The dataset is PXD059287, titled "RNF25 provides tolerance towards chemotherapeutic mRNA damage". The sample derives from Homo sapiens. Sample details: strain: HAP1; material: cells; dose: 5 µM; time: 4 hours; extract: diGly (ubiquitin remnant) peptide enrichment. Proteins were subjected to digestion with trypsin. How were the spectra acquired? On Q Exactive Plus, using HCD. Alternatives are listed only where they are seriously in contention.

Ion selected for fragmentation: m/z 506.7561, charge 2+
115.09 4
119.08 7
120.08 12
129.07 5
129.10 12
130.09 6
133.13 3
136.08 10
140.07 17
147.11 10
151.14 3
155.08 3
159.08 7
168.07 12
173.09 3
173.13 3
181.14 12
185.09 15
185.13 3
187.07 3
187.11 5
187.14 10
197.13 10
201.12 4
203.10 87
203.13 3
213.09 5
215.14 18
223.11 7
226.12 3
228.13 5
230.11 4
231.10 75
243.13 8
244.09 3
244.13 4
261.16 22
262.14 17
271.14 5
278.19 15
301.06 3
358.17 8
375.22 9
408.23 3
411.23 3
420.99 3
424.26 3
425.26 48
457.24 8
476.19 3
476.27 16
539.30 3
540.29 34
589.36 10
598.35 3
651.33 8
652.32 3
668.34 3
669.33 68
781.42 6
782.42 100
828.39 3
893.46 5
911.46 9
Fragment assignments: y1 181.14, y2 278.19, y3 425.26, y4 540.29, y5 669.33, y6 782.42, y7 911.46, b2 231.10, y2-17 261.16, y3-17 408.23, b2-18 213.09, a2 203.10, int(EI-28) 215.14, int(EI) 243.13, immonium F 120.08
Plausible peptides:
#1 TEIEDFPR[Label:13C(6)] - 0.99
Theoretical neutral mass: 1011.4969 Da
Precursor error: +0.8 ppm
Matched intensity: 63%
Organism: Homo sapiens
Measured neutral mass: 1011.498 Da